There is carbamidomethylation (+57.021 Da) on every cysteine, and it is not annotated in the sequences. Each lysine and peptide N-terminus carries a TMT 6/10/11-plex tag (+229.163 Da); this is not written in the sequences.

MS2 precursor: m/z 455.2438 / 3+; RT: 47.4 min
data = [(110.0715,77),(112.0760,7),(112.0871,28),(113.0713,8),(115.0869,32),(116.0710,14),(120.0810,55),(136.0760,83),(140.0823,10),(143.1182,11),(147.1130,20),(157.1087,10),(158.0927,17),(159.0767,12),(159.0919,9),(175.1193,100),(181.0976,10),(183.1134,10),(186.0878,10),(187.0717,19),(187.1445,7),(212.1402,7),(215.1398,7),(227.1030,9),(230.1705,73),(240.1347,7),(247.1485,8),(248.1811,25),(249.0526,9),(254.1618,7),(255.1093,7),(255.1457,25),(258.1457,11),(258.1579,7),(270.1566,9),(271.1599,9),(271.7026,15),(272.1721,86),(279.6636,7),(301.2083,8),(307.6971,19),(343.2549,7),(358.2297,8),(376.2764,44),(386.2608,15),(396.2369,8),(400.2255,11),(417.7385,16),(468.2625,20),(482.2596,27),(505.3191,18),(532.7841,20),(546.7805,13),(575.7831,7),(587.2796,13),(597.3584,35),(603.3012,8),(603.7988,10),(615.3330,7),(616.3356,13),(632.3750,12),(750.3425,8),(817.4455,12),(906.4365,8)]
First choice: LRDYGEEPR, probability 99%
Calculated monoisotopic mass: 1362.7095 Da
Mass error: +0.1 ppm
Backbone bonds with an ion: 7 of 8
Protein match: serine--tRNA ligase (SerRS-m, Q9VF85)
Location: 93-101
Order not fixed by the main ion series: R2-D3
Peaks accounted for: 175.12 = y1 | 272.17 = y2 | 136.08 = Imm-Y | 230.17 = cleaved tag | 597.36 = b3-NH3 | 112.09 = Imm-R-NH3 | 482.26 = b6++ | 255.15 = y2-NH3 | 307.70 = b3++ | 158.09 = y1-NH3 | 417.74 = b5++ | 546.78 = b7++ | 587.28 = y5 | 817.45 = b5-NH3 | 157.11 = y1-H2O | 750.34 = y6 | 343.25 = b1 | 254.16 = y2-H2O

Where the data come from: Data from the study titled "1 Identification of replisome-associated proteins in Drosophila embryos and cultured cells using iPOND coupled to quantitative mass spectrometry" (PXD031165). Biological source: Drosophila melanogaster. iPOND (isolation of proteins on nascent DNA) coupled to TMT quantitative proteomics was used to identify replication fork-associated proteins in post-MZT Drosophila embryos and cultured S2 cells. EdU pulse-labelled samples were compared with thymidine chase controls across biological replicates multiplexed in one TMT experiment per system. The sample: extract: iPOND streptavidin pull-down of EdU-labelled nascent chromatin; multiplexed conditions: EdU pulse and thymidine chase replicates. The peptides come from proteins digested with trypsin. Fragmentation type: HCD.